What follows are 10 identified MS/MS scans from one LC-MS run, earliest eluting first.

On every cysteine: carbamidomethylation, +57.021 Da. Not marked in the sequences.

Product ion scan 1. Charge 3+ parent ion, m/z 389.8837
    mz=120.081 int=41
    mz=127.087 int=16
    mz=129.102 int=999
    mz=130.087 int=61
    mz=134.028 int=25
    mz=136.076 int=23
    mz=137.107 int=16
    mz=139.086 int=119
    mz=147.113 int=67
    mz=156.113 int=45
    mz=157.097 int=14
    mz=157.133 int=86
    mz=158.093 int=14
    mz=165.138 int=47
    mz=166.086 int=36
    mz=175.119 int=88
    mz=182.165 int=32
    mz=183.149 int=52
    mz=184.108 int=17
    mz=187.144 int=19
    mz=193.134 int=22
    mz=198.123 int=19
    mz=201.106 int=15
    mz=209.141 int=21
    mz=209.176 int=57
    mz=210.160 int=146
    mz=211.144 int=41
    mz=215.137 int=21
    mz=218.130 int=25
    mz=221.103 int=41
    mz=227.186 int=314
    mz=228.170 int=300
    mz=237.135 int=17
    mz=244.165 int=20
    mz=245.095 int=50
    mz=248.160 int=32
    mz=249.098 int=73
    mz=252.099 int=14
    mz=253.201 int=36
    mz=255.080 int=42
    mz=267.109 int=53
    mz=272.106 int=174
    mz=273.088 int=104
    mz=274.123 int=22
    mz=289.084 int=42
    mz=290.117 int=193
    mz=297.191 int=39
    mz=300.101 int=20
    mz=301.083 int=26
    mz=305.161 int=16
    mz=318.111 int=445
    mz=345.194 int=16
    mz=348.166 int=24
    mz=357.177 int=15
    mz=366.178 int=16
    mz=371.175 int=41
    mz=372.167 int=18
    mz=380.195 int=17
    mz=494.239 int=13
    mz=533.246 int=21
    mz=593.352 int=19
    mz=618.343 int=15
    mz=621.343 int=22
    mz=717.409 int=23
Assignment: AIEHVEQLTK (fairly confident)
Calculated mass: 1166.6295 Da
Order not shown by the fragments: A1-H4, E6-L8
Ion assignments: 129.102 (y1-18) | 130.087 (y1-17) | 147.113 (y1) | 157.133 (a2) | 248.160 (y2) | 618.343 (y5) | 717.409 (y6)

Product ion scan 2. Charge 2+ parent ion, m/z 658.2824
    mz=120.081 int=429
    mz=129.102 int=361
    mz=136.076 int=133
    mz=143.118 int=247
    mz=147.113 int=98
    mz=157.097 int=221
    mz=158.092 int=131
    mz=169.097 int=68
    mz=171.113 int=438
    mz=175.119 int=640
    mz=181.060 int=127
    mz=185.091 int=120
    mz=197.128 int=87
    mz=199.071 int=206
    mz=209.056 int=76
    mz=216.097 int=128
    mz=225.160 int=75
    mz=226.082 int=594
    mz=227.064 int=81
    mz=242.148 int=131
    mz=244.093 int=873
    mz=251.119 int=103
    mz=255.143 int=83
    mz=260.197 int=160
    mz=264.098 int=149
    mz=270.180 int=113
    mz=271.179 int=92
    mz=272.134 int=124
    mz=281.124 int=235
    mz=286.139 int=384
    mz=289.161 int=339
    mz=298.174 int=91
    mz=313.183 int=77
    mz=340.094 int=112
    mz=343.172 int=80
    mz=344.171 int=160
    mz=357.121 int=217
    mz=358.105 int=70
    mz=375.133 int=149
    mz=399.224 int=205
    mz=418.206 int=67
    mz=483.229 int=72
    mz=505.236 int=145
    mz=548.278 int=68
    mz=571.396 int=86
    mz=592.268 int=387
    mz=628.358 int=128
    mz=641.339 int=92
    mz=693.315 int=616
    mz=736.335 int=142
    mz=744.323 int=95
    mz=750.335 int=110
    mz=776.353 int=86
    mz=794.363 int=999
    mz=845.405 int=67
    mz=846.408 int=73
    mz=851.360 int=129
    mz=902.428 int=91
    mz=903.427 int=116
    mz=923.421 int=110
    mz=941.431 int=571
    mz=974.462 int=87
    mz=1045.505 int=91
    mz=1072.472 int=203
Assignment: ENMFTTSSENR (confident)
Calculated mass: 1314.5510 Da
Order not shown by the fragments: E1-N2
Ion assignments: 120.081 (imm F) | 158.092 (y1-17) | 175.119 (y1) | 216.097 (a2) | 226.082 (b2-18) | 227.064 (b2-17) | 244.093 (b2) | 272.134 (y2-17) | 289.161 (y2) | 357.121 (b3-18) | 358.105 (b3-17) | 375.133 (b3) | 418.206 (y3) | 505.236 (y4) | 592.268 (y5) | 693.315 (y6) | 776.353 (y7-18) | 794.363 (y7) | 923.421 (y8-18) | 941.431 (y8) | 1072.472 (y9)

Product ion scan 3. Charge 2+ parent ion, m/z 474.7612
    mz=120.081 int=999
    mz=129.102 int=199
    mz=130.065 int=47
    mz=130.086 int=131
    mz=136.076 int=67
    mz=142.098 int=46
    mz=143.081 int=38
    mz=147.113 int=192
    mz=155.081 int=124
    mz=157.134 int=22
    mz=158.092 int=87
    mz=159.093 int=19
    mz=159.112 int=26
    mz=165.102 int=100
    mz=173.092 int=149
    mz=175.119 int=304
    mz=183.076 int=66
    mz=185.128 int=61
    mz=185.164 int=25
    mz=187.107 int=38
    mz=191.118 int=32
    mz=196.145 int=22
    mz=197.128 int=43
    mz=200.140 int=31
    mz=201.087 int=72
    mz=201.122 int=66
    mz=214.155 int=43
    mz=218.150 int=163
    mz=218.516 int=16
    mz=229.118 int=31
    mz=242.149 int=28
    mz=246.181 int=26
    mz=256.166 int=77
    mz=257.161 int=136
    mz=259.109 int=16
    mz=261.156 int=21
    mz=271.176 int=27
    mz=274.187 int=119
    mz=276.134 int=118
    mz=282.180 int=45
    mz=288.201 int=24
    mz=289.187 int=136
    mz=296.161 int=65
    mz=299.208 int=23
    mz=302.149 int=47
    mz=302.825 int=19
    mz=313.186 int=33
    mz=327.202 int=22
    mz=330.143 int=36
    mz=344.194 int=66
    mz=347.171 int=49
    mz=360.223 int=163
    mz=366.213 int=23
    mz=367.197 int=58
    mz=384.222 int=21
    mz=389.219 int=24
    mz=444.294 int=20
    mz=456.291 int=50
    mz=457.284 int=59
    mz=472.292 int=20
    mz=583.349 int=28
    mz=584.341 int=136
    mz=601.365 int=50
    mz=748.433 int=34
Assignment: EAFQLAAAK (confident)
Calculated mass: 947.5076 Da
Order not shown by the fragments: E1-A2, Q4-L5
Ion assignments: 120.081 (imm F) | 129.102 (y1-18) | 130.086 (y1-17) | 143.081 (internal AA) | 147.113 (y1) | 157.134 (internal LA-28) | 173.092 (a2) | 183.076 (b2-18) | 185.128 (internal LA) | 200.140 (y2-18) | 201.087 (b2) | 201.122 (y2-17) | 214.155 (internal QL-28) | 218.150 (y2) | 242.149 (internal QL) | 256.166 (internal LAA) | 271.176 (y3-18) | 276.134 (internal FQ) | 289.187 (y3) | 313.186 (internal QLA) | 327.202 (internal LAAA) | 330.143 (b3-18) | 347.171 (internal AFQ) | 360.223 (y4) | 384.222 (internal QLAA) | 389.219 (internal FQL) | 584.341 (y6-17) | 601.365 (y6) | 748.433 (y7)

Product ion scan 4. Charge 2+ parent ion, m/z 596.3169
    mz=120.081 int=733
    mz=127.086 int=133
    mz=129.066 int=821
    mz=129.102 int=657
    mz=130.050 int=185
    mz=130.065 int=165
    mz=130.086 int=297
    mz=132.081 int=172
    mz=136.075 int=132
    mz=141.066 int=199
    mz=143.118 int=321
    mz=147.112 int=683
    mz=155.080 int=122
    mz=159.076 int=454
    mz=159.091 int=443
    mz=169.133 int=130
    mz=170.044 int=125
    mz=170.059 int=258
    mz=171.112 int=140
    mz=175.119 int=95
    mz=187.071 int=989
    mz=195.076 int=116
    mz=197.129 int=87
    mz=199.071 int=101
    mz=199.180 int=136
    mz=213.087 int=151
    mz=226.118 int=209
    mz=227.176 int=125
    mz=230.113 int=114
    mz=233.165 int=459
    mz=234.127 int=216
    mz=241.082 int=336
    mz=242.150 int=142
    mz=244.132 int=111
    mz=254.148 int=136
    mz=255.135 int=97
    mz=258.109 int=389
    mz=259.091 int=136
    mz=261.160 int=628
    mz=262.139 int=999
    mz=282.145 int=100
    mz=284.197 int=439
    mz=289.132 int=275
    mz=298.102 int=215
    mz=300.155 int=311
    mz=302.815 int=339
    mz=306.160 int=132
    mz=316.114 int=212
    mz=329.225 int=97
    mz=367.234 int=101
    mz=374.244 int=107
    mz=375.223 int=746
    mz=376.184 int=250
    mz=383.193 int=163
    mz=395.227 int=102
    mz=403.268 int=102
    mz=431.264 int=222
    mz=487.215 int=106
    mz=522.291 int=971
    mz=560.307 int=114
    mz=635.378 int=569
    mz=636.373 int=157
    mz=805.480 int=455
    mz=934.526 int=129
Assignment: AGEEGIIFLDK (confident)
Calculated mass: 1190.6183 Da
Order not shown by the fragments: A1-G2, G5-I6
Ion assignments: 120.081 (imm F) | 129.066 (b2) | 129.102 (y1-18) | 130.086 (y1-17) | 147.112 (y1) | 230.113 (a3) | 244.132 (y2-18) | 258.109 (b3) | 262.139 (y2) | 282.145 (internal EGI-18) | 284.197 (internal GII) | 298.102 (internal GEE-18) | 300.155 (internal EGI) | 316.114 (internal GEE) | 374.244 (internal IIF) | 375.223 (y3) | 376.184 (internal FLD) | 431.264 (internal GIIF) | 522.291 (y4) | 635.378 (y5) | 805.480 (y7) | 934.526 (y8)

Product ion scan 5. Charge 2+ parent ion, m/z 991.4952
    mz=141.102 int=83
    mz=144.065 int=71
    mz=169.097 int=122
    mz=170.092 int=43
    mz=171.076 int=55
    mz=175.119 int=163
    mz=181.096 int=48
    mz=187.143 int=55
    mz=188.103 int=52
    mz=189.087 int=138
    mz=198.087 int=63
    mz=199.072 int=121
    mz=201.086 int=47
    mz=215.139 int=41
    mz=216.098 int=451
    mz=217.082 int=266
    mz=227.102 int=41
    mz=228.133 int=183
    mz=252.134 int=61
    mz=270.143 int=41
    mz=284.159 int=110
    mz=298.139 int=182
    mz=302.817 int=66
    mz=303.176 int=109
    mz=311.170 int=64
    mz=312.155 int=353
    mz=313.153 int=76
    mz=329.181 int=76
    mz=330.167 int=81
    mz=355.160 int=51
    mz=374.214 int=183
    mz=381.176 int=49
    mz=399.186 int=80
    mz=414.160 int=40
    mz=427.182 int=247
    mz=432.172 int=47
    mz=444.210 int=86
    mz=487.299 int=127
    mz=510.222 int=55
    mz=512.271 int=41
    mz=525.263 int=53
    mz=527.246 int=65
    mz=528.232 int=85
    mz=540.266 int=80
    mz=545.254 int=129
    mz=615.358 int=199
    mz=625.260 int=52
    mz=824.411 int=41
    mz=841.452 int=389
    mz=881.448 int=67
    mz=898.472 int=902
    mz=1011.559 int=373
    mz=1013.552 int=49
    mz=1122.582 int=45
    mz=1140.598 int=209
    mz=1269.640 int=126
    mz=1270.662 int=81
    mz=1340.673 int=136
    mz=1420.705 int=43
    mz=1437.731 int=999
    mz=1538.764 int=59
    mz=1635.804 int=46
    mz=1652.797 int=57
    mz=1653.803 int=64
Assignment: DTINTPAEELGPEQLAQR (confident)
Calculated mass: 1980.9752 Da
Order not shown by the fragments: D1-T2, P12-E13
Ion assignments: 141.102 (internal PA-28) | 169.097 (internal PA) | 175.119 (y1) | 187.143 (internal TI-28) | 188.103 (internal NT-28) | 189.087 (a2) | 198.087 (internal NT-18) | 199.072 (b2-18) | 201.086 (internal AE) | 215.139 (internal TI) | 216.098 (internal NT) | 217.082 (b2) | 227.102 (internal PE) | 228.133 (internal IN) | 252.134 (internal TPA-18) | 270.143 (internal TPA) | 298.139 (internal PAE) | 303.176 (y2) | 311.170 (internal TIN-18) | 312.155 (b3-18) | 313.153 (internal NTP) | 329.181 (internal TIN) | 330.167 (b3) | 355.160 (internal PEQ) | 374.214 (y3) | 399.186 (internal TPAE) | 427.182 (b4-17) | 444.210 (b4) | 487.299 (y4) | 527.246 (b5-18) | 528.232 (b5-17) | 540.266 (internal PAEEL) | 545.254 (b5) | 615.358 (y5) | 841.452 (y7) | 881.448 (y8-17) | 898.472 (y8) | 1011.559 (y9) | 1122.582 (y10-18) | 1140.598 (y10) | 1269.640 (y11) | 1340.673 (y12) | 1420.705 (y13-17) | 1437.731 (y13) | 1538.764 (y14) | 1635.804 (y15-17)

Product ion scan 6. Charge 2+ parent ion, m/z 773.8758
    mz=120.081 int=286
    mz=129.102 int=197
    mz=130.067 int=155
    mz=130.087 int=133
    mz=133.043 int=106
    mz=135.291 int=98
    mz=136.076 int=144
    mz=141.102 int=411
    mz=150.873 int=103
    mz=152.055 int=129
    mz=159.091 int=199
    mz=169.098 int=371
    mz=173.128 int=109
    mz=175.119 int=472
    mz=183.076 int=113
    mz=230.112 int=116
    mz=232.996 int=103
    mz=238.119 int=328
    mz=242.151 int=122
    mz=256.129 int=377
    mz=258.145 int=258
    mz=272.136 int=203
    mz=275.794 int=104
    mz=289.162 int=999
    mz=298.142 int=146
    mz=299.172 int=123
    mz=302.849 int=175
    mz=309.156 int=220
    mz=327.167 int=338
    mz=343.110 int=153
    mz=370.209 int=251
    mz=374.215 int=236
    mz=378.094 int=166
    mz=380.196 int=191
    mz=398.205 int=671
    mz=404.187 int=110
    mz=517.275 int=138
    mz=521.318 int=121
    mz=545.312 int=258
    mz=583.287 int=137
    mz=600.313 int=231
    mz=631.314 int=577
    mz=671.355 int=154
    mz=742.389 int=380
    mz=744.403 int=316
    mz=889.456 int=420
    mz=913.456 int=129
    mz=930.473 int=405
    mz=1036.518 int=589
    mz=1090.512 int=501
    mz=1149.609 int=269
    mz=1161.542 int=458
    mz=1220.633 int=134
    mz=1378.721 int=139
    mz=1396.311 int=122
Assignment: SGLQACWINLDNR (confident)
Calculated mass: 1545.7358 Da
Order not shown by the fragments: S1-L3
Ion assignments: 133.043 (imm C(cam)) | 159.091 (imm W) | 175.119 (y1) | 258.145 (b3) | 272.136 (y2-17) | 289.162 (y2) | 299.172 (internal GLQ) | 370.209 (internal GLQA) | 404.187 (y3) | 517.275 (y4) | 631.314 (y5) | 744.403 (y6) | 913.456 (y7-17) | 930.473 (y7) | 1090.512 (y8) | 1161.542 (y9)

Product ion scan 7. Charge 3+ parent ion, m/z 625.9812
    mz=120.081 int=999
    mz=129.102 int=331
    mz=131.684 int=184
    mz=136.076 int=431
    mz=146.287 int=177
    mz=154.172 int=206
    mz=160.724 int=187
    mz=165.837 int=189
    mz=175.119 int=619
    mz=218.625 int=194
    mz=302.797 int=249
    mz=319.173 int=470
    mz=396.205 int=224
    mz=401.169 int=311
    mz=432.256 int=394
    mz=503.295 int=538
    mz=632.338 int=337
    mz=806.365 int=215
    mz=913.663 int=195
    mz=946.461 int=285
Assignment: DTTTIIDGLGEQEAISGR (fairly confident)
Calculated mass: 1874.9222 Da
Order not shown by the fragments: D1-L9, G10-Q12, S16-G17
Ion assignments: 175.119 (y1) | 319.173 (y3) | 401.169 (b4-18) | 432.256 (y4) | 503.295 (y5) | 632.338 (y6) | 946.461 (y9)

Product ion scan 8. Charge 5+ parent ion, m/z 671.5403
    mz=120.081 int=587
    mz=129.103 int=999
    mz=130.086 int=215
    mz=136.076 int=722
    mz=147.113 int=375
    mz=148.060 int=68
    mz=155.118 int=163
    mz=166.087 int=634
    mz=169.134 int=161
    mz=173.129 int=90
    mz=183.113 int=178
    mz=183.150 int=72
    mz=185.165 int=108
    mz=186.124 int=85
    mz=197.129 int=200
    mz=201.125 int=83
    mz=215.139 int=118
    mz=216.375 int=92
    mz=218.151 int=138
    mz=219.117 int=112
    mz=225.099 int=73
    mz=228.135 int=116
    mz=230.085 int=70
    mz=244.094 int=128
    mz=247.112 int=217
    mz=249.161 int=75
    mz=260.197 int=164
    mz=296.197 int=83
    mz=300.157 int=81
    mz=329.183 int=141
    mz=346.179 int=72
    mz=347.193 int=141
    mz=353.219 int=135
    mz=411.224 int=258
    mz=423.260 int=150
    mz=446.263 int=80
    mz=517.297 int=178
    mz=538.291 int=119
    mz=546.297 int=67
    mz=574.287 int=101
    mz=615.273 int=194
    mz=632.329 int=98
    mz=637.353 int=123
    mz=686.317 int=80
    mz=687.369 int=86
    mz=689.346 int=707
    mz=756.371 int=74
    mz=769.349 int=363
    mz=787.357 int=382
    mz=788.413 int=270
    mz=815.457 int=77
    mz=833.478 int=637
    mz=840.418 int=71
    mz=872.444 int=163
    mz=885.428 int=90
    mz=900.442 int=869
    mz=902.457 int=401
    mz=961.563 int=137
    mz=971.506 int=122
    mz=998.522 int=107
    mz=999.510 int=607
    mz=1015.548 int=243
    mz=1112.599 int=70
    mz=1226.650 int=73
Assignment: VM[+15.9949]VTSHLGRPTEGEYNEEFSLKPVVDYLK (fairly confident)
Calculated mass: 3352.6649 Da
Order not shown by the fragments: V1-M2, T4-L21, P23-V24
Ion assignments: 120.081 (imm F) | 129.103 (y1-18) | 130.086 (y1-17) | 136.076 (imm Y) | 147.113 (y1) | 183.113 (b2-64) | 219.117 (a2) | 247.112 (b2) | 260.197 (y2) | 296.197 (internal PVV) | 346.179 (b3) | 411.224 (internal PVVD) | 423.260 (y3) | 538.291 (y4) | 574.287 (internal PVVDY) | 637.353 (y5) | 687.369 (internal PVVDYL) | 833.478 (y7) | 961.563 (y8)
Another precursor seems to contribute: DRVEDATLVLNVGDAVEAK, 3+, precursor 672.02. Ions: 218.151 (y2) | 347.193 (y3) | 446.263 (y4) | 517.297 (y5) | 615.273 (b5) | 632.329 (y6) | 689.346 (y7) | 787.357 (b7) | 788.413 (y8) | 900.442 (b8) | 902.457 (y9) | 999.510 (b9) | 1015.548 (y10) | 1112.599 (b10)

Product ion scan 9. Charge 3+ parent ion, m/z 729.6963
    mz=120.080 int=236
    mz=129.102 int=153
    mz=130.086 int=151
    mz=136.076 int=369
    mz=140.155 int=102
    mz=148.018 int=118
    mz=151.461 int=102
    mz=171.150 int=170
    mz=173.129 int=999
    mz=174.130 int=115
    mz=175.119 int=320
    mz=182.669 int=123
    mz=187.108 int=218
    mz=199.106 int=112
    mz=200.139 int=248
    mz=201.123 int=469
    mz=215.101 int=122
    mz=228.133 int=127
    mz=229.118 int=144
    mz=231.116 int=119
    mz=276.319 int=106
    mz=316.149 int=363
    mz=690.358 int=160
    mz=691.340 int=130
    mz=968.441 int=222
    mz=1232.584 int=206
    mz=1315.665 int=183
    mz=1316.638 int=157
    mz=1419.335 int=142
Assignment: SLDVLTNEPLHYDWESLR (fairly confident)
Calculated mass: 2186.0644 Da
Order not shown by the fragments: S1-L2, V4-H11, Y12-D13, W14-L17
Ion assignments: 136.076 (imm Y) | 173.129 (a2) | 174.130 (a2+i) | 175.119 (y1) | 187.108 (internal DV-28) | 201.123 (b2) | 215.101 (internal DV) | 229.118 (internal LD) | 316.149 (b3) | 690.358 (y5) | 968.441 (y7)

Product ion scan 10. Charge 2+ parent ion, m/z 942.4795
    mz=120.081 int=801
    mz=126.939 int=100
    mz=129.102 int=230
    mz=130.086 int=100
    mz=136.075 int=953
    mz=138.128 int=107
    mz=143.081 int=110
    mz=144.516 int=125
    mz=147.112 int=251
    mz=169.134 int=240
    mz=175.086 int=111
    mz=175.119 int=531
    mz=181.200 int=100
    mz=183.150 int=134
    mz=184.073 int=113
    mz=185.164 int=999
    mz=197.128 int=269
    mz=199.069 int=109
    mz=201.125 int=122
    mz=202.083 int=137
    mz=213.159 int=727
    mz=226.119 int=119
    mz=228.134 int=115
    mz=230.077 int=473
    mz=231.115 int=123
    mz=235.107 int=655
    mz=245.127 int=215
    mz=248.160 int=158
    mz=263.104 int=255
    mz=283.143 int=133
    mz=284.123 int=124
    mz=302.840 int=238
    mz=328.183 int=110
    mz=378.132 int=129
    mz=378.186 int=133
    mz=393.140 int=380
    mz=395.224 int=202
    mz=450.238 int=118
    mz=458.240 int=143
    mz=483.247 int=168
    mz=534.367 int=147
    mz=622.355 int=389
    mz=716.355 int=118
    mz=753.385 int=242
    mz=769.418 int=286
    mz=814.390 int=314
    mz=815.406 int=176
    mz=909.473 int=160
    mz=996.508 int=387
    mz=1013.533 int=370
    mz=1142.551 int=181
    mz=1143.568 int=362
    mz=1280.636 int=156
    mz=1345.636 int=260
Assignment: VIVDESNNPFFGGLFTK (fairly confident)
Calculated mass: 1882.9465 Da
Order not shown by the fragments: V1-I2, V3-N8, P9-F10, G12-L14
Ion assignments: 120.081 (imm F) | 129.102 (y1-18) | 130.086 (y1-17) | 147.112 (y1) | 185.164 (a2) | 213.159 (b2) | 228.134 (internal GGL) | 248.160 (y2) | 328.183 (internal IVD) | 395.224 (y3) | 450.238 (y8-17(2+)) | 622.355 (y6) | 769.418 (y7) | 996.508 (y9-17) | 1013.533 (y9)

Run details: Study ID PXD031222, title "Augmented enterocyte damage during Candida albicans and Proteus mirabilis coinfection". The study's record names Candida albicans and Proteus mirabilis HI4320. Sample details: strain: HI4320; medium: KBM cell culture medium; treatment: none (unconditioned medium); time: 5 h. Cleavage enzyme: trypsin. Run on Q Exactive HF.